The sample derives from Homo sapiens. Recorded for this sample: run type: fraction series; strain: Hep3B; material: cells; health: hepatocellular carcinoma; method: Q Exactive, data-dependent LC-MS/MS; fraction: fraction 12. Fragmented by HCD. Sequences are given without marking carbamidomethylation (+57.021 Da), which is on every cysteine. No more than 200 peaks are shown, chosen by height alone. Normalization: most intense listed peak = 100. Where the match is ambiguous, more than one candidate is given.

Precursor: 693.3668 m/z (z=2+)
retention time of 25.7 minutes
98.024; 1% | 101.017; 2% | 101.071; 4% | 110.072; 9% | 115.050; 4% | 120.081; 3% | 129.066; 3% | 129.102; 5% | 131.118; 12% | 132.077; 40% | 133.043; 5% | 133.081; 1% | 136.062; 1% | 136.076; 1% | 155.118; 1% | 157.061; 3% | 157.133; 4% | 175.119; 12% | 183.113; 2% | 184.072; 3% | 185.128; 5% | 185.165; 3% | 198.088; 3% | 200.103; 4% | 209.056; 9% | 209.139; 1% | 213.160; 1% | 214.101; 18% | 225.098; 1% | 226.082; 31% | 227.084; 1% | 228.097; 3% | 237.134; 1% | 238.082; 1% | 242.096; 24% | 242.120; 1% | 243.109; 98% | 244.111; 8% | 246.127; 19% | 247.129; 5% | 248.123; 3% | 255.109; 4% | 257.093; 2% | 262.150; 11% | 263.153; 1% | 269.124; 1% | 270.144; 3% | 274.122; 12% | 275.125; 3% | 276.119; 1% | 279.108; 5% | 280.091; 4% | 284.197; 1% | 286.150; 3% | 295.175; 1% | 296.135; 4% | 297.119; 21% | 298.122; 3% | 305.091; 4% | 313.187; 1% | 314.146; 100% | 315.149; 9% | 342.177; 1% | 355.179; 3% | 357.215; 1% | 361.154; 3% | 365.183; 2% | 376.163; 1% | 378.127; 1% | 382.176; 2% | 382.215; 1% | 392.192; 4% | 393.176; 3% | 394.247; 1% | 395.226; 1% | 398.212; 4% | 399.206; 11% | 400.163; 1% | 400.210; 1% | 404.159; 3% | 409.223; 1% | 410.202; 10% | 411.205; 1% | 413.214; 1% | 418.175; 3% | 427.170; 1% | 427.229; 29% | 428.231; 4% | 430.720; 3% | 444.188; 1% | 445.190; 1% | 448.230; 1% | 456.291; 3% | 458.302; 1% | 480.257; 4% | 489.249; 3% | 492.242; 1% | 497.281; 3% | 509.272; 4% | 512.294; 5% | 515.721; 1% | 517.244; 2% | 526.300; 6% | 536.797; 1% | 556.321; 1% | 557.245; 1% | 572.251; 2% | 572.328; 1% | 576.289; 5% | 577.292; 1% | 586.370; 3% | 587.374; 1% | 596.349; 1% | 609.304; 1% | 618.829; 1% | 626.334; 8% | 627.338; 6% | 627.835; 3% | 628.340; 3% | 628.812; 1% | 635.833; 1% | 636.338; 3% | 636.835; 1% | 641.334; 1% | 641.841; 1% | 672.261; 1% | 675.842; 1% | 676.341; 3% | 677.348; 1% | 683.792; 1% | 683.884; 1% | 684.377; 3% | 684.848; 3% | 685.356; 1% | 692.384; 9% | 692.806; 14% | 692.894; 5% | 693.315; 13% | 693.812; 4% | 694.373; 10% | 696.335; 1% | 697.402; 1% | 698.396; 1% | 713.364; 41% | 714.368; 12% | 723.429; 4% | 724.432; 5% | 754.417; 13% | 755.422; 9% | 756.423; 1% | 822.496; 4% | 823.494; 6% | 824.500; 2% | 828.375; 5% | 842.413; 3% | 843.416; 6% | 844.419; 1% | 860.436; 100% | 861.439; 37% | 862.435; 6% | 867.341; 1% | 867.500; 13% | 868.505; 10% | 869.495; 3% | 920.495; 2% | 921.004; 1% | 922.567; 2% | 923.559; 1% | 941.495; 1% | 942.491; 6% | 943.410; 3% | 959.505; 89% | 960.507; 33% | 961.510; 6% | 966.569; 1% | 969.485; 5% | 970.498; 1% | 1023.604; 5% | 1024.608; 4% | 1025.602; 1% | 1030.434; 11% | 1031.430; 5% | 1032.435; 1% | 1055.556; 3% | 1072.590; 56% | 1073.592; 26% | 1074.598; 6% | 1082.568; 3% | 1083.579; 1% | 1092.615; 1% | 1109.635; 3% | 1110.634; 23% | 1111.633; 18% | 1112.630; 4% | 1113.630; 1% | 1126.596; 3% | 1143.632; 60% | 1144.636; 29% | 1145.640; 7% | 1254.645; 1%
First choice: NQALVFSNLHSR (very high)
Modified residues: none
Elemental formula: C60H96N20O18
Error: -1.5 ppm
Share of listed intensity explained: 64%
Bond coverage: 11 of 11
Organism: Homo sapiens
Observed mass: 1384.719 Da
Residues whose order the peaks leave open: none
Ion assignments: Imm-Q 101.071, Imm-H 110.072, Imm-F 120.081, int. AL-CO 157.133, y(1) 175.119, int. AL 185.128, int. LV-CO 185.165, int. QA 200.103, int. LV 213.160, b(2)-H2O 225.098, b(2)-NH3 226.082, b(2)-NH3 M+1 227.084, b(2) 243.109, b(2) M+1 244.111, y(2) 262.150, y(2) M+1 263.153, int. ALV 284.197, a(3) 286.150, b(3)-H2O 296.135, b(3)-NH3 297.119, b(3)-NH3 M+1 298.122, int. QAL 313.187, b(3) 314.146, b(3) M+1 315.149, y(3) 399.206, y(3) M+1 400.210, b(4)-H2O 409.223, b(4)-NH3 410.202, b(4)-NH3 M+1 411.205, b(4) 427.229, b(4) M+1 428.231, y(7)++ 430.720, y(8)++ 480.257, b(5)-NH3 509.272, y(4) 512.294, b(5) 526.300, y(9)++ 536.797, y(5)-NH3 609.304, y(5) 626.334, y(5) M+1 627.338, y(5) M+2 628.340, y(11)++ 636.338, y(11)++ M+1 636.835, prec-NH3++ 684.848, y(6)-NH3 696.335, y(6) 713.364, y(6) M+1 714.368, y(7)-NH3 843.416, y(7)-NH3 M+1 844.419, y(7) 860.436, y(7) M+1 861.439, y(7) M+2 862.435, y(8)-H2O 941.495, y(8)-NH3 942.491, y(8) 959.505, y(8) M+1 960.507, y(8) M+2 961.510, y(9)-NH3 1055.556, y(9) 1072.590, y(9) M+1 1073.592, y(9) M+2 1074.598, y(10)-NH3 1126.596, y(10) 1143.632, y(10) M+1 1144.636, y(10) M+2 1145.640, y(11)-NH3 1254.645
Likely interfering peptide: CISTVVHQGLIR/2 at m/z 691.88, with b(2) 274.122, b(3) 361.154, y(5) 586.370, y(6) 723.429, y(7) 822.496, y(10) 1109.635